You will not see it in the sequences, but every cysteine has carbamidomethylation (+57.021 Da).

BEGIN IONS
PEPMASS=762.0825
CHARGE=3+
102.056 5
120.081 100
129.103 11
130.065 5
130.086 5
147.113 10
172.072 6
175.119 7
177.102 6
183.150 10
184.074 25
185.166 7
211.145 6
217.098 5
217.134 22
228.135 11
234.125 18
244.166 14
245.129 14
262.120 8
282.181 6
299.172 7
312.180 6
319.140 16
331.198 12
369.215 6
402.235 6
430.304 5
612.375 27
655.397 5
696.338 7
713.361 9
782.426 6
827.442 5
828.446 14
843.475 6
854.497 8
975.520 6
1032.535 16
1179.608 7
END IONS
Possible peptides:
  RLNTAVAQLLETFSMVSYLK, 60%
  another sequence or form, 40%
Peak assignments:
mz,ion
102.06,imm. E
120.08,imm. F
129.10,y1-H2O
130.09,y1-NH3
147.11,y1
299.17,VAQ internal
655.40,b6
827.44,y7
854.50,b8

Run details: The sample was obtained from Neurospora crassa. Experimental condition: strain: FGSC 2489; genotype: wild type; medium: Vogel's salts, pre-grown on 2% sucrose; treatment: cellobiose; dose: 0.5%; time: 2 minute. The protease used was trypsin. Data were collected on Q Exactive.